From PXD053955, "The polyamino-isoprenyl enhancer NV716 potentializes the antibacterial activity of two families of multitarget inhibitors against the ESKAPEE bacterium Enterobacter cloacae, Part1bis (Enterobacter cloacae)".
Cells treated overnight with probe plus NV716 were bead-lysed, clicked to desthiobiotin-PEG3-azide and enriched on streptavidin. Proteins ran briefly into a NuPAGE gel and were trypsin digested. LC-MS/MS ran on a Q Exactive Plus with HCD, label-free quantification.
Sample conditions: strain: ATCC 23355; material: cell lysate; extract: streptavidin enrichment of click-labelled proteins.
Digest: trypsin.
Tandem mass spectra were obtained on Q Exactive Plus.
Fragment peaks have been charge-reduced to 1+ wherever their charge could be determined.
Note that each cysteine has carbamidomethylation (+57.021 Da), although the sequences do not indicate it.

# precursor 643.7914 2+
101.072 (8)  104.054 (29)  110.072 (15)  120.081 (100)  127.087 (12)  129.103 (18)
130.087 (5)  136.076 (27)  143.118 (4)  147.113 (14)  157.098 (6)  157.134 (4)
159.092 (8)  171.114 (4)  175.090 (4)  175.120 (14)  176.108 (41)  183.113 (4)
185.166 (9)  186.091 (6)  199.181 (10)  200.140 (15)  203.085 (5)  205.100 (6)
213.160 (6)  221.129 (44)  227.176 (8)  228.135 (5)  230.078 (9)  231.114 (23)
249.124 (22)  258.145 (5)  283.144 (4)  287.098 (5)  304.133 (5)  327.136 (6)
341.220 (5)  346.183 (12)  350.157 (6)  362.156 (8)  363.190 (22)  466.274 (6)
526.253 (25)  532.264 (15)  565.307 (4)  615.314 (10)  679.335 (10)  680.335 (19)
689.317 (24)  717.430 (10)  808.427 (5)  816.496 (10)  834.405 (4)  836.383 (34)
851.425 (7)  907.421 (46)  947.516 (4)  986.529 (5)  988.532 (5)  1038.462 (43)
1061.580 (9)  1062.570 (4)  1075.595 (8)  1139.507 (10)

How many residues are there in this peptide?
10 residues in total.

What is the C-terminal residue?
Residue: lysine (K).

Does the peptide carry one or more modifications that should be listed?
Modifications to report: none.

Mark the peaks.
* 104.054 = immonium M
* 120.081 = immonium F
* 129.103 = y1-H2O
* 130.087 = y1-NH3
* 136.076 = immonium Y
* 147.113 = y1
* 175.090 = internal MA-CO
* 203.085 = internal MA
* 221.129 = a2
* 231.114 = b2-H2O
* 249.124 = b2
* 258.145 = y2-H2O
* 304.133 = internal TMA
* 327.136 = internal YY
* 350.157 = internal MAF
* 362.156 = b3-H2O
* 363.190 = y3
* 526.253 = y4
* 689.317 = y5
* 836.383 = y6
* 907.421 = y7
* 1038.462 = y8
* 1139.507 = y9

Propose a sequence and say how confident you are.
FTMAFYYSEK
Match confidence: near certain, 99%